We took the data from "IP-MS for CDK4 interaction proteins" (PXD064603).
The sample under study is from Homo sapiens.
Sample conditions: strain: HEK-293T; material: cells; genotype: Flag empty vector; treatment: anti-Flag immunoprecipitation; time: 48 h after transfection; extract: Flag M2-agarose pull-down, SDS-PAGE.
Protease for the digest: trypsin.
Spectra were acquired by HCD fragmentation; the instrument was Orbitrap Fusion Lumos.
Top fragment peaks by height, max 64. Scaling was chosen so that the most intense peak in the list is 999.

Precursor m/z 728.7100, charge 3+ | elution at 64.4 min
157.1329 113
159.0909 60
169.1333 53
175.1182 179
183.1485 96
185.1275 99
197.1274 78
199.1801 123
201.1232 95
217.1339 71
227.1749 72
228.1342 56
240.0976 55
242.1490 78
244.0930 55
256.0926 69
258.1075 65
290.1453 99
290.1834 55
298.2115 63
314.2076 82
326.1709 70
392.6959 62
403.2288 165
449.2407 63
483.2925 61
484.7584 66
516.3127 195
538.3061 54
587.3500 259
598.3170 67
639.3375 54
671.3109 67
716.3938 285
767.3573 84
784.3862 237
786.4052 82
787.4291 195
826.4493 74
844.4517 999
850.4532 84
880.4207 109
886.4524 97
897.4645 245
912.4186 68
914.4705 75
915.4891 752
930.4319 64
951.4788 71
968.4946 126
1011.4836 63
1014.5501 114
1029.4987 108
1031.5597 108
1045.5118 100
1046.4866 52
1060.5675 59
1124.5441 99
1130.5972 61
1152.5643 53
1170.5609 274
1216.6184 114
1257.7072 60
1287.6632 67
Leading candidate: ALINADE(cam)LASDVAGAEALLDR, probability 0.80; alternatively ALINAD(cam)ELASDVAGAEALLDR, probability 0.10
Species: Homo sapiens
Labelled peaks, assuming the first:
- 157.13: a(2)
- 175.12: y(1)
- 185.13: b(2)
- 199.18: internal LI-CO
- 227.17: internal LI
- 228.13: internal IN
- 240.10: internal GAE-H2O
- 258.11: internal GAE
- 290.15: y(2)
- 298.21: b(3)
- 403.23: y(3)
- 449.24: y(9)-H2O^2
- 483.29: b(5)
- 516.31: y(4)
- 587.35: y(5)
- 598.32: b(6)
- 716.39: y(6)
- 767.36: b(7)-NH3
- 784.39: b(7)
- 787.43: y(7)
- 826.45: y(8)-H2O
- 844.45: y(8)
- 897.46: b(8)
- 915.49: y(9)
- 951.48: b(9)-NH3
- 968.49: b(9)
- 1014.55: y(10)
- 1152.56: b(11)-H2O
- 1170.56: b(11)
- 1216.62: y(12)
- 1287.66: y(13)